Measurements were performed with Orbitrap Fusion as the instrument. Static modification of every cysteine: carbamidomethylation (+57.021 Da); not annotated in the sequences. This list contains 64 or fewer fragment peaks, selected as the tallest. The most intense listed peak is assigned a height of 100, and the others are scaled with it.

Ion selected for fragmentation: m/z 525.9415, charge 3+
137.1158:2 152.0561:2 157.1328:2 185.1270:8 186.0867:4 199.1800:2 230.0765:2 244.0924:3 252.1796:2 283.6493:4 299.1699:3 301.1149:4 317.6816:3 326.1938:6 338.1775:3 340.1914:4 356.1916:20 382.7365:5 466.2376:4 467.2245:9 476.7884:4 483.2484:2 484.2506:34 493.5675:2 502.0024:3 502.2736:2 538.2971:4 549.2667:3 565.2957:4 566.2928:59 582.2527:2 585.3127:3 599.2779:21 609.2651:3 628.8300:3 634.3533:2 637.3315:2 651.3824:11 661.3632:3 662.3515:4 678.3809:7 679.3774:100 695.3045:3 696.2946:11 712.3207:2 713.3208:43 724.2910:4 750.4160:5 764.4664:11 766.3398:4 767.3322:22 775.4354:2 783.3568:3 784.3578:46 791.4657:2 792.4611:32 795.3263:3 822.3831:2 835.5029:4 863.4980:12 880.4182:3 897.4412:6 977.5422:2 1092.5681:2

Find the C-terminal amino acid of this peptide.
Residue: arginine (R).

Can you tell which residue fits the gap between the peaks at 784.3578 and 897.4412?
The match is leucine or isoleucine (L/I): gap 113.0834, residue mass 113.0841.

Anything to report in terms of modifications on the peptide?
Modified: yes (a heavy SILAC label on R3 and a heavy SILAC label on R14).

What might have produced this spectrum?
NGR(+10.01)VEIIANDQGNR(+10.01)
ID confidence: confident

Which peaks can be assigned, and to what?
[(185.13, "y1+"), (186.09, "int(AN)"), (230.08, "int(ND)"), (244.09, "int(DQ)"), (283.65, "b5++"), (299.17, "y2+"), (301.11, "int(AND)"), (338.18, "b3+"), (340.19, "b6++"), (356.19, "y3+"), (466.24, "y4-H2O+"), (467.22, "y4-NH3+"), (484.25, "y4+"), (538.30, "a5+"), (549.27, "b5-NH3+"), (566.29, "b5+"), (582.25, "y5-NH3+"), (599.28, "y5+"), (651.38, "a6+"), (661.36, "b6-H2O+"), (662.35, "b6-NH3+"), (679.38, "b6+"), (695.30, "y6-H2O+"), (696.29, "y6-NH3+"), (713.32, "y6+"), (764.47, "a7+"), (766.34, "y7-H2O+"), (767.33, "y7-NH3+"), (775.44, "b7-NH3+"), (784.36, "y7+"), (792.46, "b7+"), (835.50, "a8+"), (863.50, "b8+"), (880.42, "y8-NH3+"), (897.44, "y8+"), (977.54, "b9+"), (1092.57, "b10+")]

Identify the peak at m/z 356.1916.
The signal at m/z 356.1916 is annotated y3+: the last 3 residues (GNR), charge 1+.